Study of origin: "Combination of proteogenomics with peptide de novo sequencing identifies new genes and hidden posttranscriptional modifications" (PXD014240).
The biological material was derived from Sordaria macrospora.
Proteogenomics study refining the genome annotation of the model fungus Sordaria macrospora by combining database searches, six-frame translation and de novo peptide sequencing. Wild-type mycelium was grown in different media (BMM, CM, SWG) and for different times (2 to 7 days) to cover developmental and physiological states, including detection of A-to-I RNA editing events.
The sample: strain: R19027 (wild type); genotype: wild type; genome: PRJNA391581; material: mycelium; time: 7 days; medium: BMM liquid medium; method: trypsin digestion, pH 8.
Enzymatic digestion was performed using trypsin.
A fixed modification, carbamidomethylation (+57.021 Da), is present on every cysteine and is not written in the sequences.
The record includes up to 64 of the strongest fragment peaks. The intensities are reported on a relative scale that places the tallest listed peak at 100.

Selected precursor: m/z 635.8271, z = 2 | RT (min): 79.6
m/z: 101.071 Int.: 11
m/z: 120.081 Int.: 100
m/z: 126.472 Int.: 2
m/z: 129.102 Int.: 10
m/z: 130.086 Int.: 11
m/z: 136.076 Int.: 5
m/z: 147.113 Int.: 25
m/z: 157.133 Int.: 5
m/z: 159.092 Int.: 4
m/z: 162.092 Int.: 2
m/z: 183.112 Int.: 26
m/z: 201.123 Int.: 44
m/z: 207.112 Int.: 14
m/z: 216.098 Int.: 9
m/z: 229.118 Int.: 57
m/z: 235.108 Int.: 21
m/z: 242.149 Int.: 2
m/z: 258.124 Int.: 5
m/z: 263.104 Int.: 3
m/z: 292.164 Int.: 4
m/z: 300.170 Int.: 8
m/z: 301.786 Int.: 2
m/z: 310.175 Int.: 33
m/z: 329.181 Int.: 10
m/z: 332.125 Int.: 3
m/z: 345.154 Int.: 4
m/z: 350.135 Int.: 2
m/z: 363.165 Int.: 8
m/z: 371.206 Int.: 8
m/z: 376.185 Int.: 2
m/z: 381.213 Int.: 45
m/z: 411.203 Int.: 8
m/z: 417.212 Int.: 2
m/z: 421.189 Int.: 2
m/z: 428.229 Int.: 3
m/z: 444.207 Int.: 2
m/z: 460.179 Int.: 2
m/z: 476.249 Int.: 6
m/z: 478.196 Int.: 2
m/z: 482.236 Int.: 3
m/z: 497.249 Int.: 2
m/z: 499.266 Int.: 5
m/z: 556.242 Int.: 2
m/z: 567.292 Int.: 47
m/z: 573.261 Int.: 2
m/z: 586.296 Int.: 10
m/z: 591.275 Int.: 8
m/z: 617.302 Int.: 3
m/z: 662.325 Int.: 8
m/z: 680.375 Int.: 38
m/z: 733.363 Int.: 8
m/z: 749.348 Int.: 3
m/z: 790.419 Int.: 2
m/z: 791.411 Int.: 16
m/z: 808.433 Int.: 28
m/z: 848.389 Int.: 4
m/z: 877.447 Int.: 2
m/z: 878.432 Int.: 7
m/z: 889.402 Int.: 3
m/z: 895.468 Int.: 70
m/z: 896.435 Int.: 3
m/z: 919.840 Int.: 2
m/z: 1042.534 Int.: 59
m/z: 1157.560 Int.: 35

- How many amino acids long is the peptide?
  10 residues long.

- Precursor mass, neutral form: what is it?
  A neutral mass of 1269.640 Da follows from (m/z − 1.00728) × 2.

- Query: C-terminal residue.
  K, lysine.

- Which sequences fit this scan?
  {"LDFSQLWAYK": "high"}

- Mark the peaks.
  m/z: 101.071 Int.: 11 imm(Q)
m/z: 120.081 Int.: 100 imm(F)
m/z: 126.472 Int.: 2 unknown
m/z: 129.102 Int.: 10 y(1)-18
m/z: 130.086 Int.: 11 y(1)-17
m/z: 136.076 Int.: 5 imm(Y)
m/z: 147.113 Int.: 25 y(1)
m/z: 157.133 Int.: 5 unknown
m/z: 159.092 Int.: 4 imm(W)
m/z: 162.092 Int.: 2 unknown
m/z: 183.112 Int.: 26 unknown
m/z: 201.123 Int.: 44 a(2)
m/z: 207.112 Int.: 14 internal FS-28
m/z: 216.098 Int.: 9 internal SQ
m/z: 229.118 Int.: 57 b(2)
m/z: 235.108 Int.: 21 internal FS
m/z: 242.149 Int.: 2 internal QL
m/z: 258.124 Int.: 5 internal WA
m/z: 263.104 Int.: 3 internal DF
m/z: 292.164 Int.: 4 y(2)-18
m/z: 300.170 Int.: 8 internal LW
m/z: 301.786 Int.: 2 unknown
m/z: 310.175 Int.: 33 y(2)
m/z: 329.181 Int.: 10 internal SQL
m/z: 332.125 Int.: 3 internal DFS-18
m/z: 345.154 Int.: 4 internal FSQ-18
m/z: 350.135 Int.: 2 internal DFS
m/z: 363.165 Int.: 8 internal FSQ
m/z: 371.206 Int.: 8 internal LWA
m/z: 376.185 Int.: 2 b(3)
m/z: 381.213 Int.: 45 y(3)
m/z: 411.203 Int.: 8 unknown
m/z: 417.212 Int.: 2 unknown
m/z: 421.189 Int.: 2 internal WAY
m/z: 428.229 Int.: 3 internal QLW
m/z: 444.207 Int.: 2 unknown
m/z: 460.179 Int.: 2 unknown
m/z: 476.249 Int.: 6 internal FSQL
m/z: 478.196 Int.: 2 unknown
m/z: 482.236 Int.: 3 unknown
m/z: 497.249 Int.: 2 unknown
m/z: 499.266 Int.: 5 internal QLWA
m/z: 556.242 Int.: 2 unknown
m/z: 567.292 Int.: 47 y(4)
m/z: 573.261 Int.: 2 b(5)-18
m/z: 586.296 Int.: 10 unknown
m/z: 591.275 Int.: 8 b(5)
m/z: 617.302 Int.: 3 unknown
m/z: 662.325 Int.: 8 unknown
m/z: 680.375 Int.: 38 y(5)
m/z: 733.363 Int.: 8 unknown
m/z: 749.348 Int.: 3 unknown
m/z: 790.419 Int.: 2 unknown
m/z: 791.411 Int.: 16 y(6)-17
m/z: 808.433 Int.: 28 y(6)
m/z: 848.389 Int.: 4 unknown
m/z: 877.447 Int.: 2 y(7)-18
m/z: 878.432 Int.: 7 y(7)-17
m/z: 889.402 Int.: 3 unknown
m/z: 895.468 Int.: 70 y(7)
m/z: 896.435 Int.: 3 unknown
m/z: 919.840 Int.: 2 unknown
m/z: 1042.534 Int.: 59 y(8)
m/z: 1157.560 Int.: 35 y(9)

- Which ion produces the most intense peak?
  The m/z 120.081 peak is imm(F), meaning the immonium ion of phenylalanine.

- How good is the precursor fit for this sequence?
  The calculated m/z is 635.8270, so the error is +0.2 ppm.

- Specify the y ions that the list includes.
  y1, y2, y3, y4, y5, y6, y7, y8 and y9.